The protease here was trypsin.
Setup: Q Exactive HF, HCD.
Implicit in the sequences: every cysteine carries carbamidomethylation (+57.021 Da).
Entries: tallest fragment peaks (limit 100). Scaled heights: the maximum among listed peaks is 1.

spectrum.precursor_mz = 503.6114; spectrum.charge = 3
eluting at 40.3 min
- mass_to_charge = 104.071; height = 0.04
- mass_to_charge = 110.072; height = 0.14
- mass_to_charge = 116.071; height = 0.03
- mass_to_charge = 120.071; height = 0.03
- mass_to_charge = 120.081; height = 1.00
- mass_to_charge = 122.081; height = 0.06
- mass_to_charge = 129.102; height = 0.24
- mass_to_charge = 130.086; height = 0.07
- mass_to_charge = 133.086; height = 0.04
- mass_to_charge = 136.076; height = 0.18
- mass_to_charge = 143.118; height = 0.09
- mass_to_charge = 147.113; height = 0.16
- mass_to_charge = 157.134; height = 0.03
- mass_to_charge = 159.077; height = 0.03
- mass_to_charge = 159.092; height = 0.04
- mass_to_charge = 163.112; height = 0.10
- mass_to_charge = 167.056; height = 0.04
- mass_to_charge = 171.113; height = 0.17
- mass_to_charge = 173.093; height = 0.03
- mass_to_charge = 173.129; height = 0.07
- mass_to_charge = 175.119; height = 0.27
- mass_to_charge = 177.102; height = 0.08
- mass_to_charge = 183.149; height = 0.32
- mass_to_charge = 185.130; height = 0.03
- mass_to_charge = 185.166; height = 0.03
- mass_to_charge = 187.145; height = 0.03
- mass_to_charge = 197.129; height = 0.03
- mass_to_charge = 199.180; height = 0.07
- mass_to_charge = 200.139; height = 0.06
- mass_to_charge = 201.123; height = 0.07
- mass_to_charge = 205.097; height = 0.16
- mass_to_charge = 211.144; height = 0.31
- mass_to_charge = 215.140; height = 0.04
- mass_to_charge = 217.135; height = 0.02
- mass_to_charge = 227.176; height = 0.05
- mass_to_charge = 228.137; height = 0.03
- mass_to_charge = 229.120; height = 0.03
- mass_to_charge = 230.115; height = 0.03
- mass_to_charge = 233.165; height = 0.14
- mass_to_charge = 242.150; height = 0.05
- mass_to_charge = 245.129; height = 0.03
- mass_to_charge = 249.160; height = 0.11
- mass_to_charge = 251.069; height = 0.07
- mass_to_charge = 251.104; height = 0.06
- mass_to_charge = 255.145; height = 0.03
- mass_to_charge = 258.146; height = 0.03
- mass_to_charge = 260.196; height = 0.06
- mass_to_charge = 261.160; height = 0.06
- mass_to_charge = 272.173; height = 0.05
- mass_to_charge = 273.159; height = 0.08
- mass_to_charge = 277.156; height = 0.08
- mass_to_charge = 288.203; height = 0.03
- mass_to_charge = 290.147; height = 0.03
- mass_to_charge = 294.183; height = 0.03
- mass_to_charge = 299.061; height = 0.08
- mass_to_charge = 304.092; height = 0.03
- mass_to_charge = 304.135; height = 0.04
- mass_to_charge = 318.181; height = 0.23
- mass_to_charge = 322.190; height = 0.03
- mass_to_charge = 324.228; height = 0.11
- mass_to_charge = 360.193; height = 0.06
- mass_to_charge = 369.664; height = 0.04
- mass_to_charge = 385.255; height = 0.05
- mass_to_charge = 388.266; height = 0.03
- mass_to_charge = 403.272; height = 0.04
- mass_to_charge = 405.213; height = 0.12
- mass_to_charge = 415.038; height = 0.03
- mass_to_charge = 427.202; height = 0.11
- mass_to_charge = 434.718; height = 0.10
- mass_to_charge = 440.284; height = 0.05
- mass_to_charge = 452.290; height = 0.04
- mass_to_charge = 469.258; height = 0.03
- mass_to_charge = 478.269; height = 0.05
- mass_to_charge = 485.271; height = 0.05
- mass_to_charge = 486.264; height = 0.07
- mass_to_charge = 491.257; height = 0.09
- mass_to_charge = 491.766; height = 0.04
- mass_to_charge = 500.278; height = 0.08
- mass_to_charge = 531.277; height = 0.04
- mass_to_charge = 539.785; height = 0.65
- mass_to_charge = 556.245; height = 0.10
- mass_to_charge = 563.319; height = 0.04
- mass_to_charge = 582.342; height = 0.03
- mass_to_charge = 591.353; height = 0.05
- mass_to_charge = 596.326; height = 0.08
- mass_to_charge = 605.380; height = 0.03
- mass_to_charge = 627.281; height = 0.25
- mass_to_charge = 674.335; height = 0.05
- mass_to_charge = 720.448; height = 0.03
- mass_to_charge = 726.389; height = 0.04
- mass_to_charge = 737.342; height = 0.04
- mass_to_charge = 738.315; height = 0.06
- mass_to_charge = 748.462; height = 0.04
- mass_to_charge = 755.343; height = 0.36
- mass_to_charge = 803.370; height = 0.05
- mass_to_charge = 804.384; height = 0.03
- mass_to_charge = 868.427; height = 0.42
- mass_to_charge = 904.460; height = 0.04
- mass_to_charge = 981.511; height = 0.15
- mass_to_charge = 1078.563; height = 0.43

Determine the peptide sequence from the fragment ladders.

The precursor ion at m/z 503.6114 carries charge 3+, so its neutral mass is 1507.812 Da.

The y ladder begins at 19.018 (water plus a proton) and is read from the C-terminus:
y1 175.119: +156.101 = R
y2 290.147: +115.028 = D
y3 427.202: +137.055 = H
y4 556.245: +129.043 = E
y5 627.281: +71.036 = A
y6 755.343: +128.062 = Q
y7 868.427: +113.084 = L/I
y8 981.511: +113.084 = L/I
y9 1078.563: +97.052 = P
Step from the last y ion to MH+: 430.26 = a gap (residues unknown)

b series (read from the N-terminus; start 1.007, a proton):
b2 171.113: +170.106 = a gap, perhaps A + V, or G + L/I
b3 318.181: +147.068 = F

The complement of y 1078.563 lies 113.08 from b 318.181: L/I

Result: (170.106 Da)FLPLLQAEHDR, incomplete where a mass is shown. L stands for leucine or isoleucine, which have the same mass.

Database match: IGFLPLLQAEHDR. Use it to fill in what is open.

The gap of 170.106 is IG, calculated 170.106.
Calculated mass 1507.815 Da; observed 1507.812 Da.

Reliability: 99%
Assigned peaks: 120.081 = imm F | 539.785 = y_9^2 | 1078.563 = y_9 | 868.427 = y_7 | 755.343 = y_6 | 183.149 = internal LP-28 | 211.144 = internal LP | 175.119 = y_1 | 627.281 = y_5 | 318.181 = b_3 | 171.113 = b_2 | 205.097 = internal GF | 981.511 = y_8 | 110.072 = imm H | 233.165 = internal FL-28 | 427.202 = y_3 | 324.228 = internal LPL | 556.245 = y_4 | 434.718 = y_7^2 | 143.118 = a_2 | 491.257 = y_8^2 | 177.102 = internal GF-28 | 596.326 = y_10^2 | 199.180 = internal LL-28 | 738.315 = y_6-17 | 261.160 = internal FL | 242.150 = internal LQ | 227.176 = internal LL | 369.664 = y_6-17^2 | 452.290 = internal PLLQ | 531.277 = y_9-17^2 | 290.147 = y_2